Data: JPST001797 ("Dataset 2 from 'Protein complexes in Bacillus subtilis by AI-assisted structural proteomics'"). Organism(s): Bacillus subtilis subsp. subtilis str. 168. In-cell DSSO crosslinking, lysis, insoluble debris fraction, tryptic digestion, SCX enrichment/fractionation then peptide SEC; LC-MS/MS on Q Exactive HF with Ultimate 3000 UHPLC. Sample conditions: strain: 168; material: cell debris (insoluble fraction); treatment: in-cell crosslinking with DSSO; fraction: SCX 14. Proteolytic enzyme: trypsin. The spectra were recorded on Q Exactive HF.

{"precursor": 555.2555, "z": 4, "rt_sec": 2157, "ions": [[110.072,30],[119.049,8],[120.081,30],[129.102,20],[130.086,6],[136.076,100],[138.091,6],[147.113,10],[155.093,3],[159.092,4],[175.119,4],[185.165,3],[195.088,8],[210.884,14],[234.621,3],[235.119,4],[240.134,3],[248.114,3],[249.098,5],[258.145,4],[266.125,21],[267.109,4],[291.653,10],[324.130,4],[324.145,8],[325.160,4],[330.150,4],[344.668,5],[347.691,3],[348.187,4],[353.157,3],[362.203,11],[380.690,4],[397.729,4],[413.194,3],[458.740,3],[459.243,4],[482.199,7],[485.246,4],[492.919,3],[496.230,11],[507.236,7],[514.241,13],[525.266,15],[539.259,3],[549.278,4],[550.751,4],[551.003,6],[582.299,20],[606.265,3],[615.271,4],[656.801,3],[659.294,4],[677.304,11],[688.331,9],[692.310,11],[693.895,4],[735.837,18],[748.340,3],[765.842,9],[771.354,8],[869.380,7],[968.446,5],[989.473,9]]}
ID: HQFTYASAGHEPGFYYSQK
Confidence: 99%
Other candidates: none
Modifications: none; Theoretical neutral mass: 2216.9916 Da; Matched intensity: 73%; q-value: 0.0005; From protein: Phosphoserine phosphatase RsbU (rsbU, P40399); Location: 216-234; Neutral mass: 2216.993 Da; Stretches of unproven order: H1-Q2, S7-A8, G9-H10, P12-G13
Fragment annotation: immonium Y (136.076) | immonium H (110.072) | immonium F (120.081) | b(2) (266.125) | y(1)-H2O (129.102) | y(13)++ (735.837) | y(4) (525.266) | b(4) (514.241) | b(13)++ (692.310) | b(4)-H2O (496.230) | y(3) (362.203) | b(5) (677.304) | y(1) (147.113) | y(5) (688.331) | y(8) (989.473) | b(14)++ (765.842) | y(14)++ (771.354) | internal-GH (195.088) | y(1)-NH3 (130.086) | y(2)++ (138.091) | precursor-NH3++++ (551.003) | y(5)++ (344.668) | b(2)-NH3 (249.098) | internal-HE (267.109) | b(10)++ (550.751) | b(5)-H2O (659.294) | internal-GHE (324.130) | b(5)-H2O++ (330.150) | y(2)-NH3 (258.145) | b(11)++ (615.271) | b(3) (413.194) | b(2)-H2O (248.114) | y(11)++ (656.801) | b(11)-H2O++ (606.265) | internal-SAGH (353.157) | b(6) (748.340)
Likely also present: WHELSTDVLPHGGSK [z=3] - b(2) (324.145) | y(4) (348.187) | y(5) (485.246) | y(6) (582.299) | b(7) (869.380) | b(8) (968.446)